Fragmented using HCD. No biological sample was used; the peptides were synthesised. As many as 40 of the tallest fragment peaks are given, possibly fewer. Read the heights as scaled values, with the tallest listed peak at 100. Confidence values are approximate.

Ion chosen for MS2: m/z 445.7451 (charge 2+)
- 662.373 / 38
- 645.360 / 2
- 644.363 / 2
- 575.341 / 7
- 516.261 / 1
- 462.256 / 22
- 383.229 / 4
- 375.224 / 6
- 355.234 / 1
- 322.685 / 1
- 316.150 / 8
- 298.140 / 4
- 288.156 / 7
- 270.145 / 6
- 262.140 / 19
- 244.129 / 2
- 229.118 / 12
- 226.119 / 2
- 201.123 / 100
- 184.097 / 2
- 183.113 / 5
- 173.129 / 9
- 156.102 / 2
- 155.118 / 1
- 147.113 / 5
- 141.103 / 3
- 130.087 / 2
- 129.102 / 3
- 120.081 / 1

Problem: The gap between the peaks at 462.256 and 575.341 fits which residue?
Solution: Difference 113.085, in line with leucine or isoleucine (L/I) (residue mass 113.084).

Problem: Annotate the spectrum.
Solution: 147.113 y1 +K; 262.140 y2 +D; 375.224 y3 +I; 462.256 y4 +S; 575.341 y5 +I; 662.373 y6 +S; 229.118 b2 +DL; 316.150 b3 +S; 516.261 b5 +IS; 129.102 y1-H2O; 130.087 y1-NH3; 244.129 y2-H2O; 644.363 y6-H2O; 322.685 y6-H2O 2+; 298.140 b3-H2O; 201.123 a2; 288.156 a3

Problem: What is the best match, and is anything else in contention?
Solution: DLSISIDK
Confidence in the match: very high
Other candidates: none

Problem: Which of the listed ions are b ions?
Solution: b2, b3 and b5.

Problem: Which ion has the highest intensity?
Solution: You are looking at a2 at m/z 201.123, which corresponds to the first 2 residues (DL), charge 1+, minus CO.